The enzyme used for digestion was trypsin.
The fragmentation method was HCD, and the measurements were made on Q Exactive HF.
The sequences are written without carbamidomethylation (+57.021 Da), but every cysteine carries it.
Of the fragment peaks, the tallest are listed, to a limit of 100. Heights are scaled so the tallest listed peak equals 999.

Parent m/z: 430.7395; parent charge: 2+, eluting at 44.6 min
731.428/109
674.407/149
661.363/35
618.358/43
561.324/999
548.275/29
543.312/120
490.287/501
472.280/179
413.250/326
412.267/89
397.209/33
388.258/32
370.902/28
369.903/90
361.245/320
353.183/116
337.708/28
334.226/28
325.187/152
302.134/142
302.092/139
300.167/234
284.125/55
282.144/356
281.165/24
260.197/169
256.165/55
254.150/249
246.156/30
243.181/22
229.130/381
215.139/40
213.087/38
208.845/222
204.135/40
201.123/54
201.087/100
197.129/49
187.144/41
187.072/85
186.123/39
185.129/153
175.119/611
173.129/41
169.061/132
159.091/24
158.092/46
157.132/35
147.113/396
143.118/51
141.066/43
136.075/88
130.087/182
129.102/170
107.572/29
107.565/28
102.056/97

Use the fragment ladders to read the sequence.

With a charge of 2+, the precursor at m/z 430.7395 amounts to 859.464 Da as a neutral molecule.

y ladder, read from the C-terminal end, beginning with water plus a proton (19.018):
y1 147.113: +128.095 = K
y2 260.197: +113.084 = L/I
y3 361.245: +101.048 = T
y4 490.287: +129.042 = E
y5 561.324: +71.037 = A
y6 674.407: +113.083 = L/I
y7 731.428: +57.021 = G
Mass difference, last y ion to MH+: 129.04 = E

So the match is EGLAETIK, and its mass works out to 859.465 Da. The steps do not tell L from I, so the letters chosen there are not shown by the ladders.

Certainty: very strong, 99%
Fragment matches: a1 102.056 | y1-H2O 129.102 | y1-NH3 130.087 | y1 147.113 | internal-LA-CO 157.132 | b2-H2O 169.061 | internal-LA 185.129 | b2 187.072 | internal-TI-CO 187.144 | internal-TI-H2O 197.129 | internal-AE 201.087 | internal-TI 215.139 | y2 260.197 | y5 2+ 281.165 | b3-H2O 282.144 | internal-AET-H2O 284.125 | internal-AET 302.134 | y6 2+ 337.708 | b4-H2O 353.183 | y3 361.245 | y4-H2O 472.280 | y4 490.287 | y5-H2O 543.312 | y5 561.324 | y6 674.407 | y7 731.428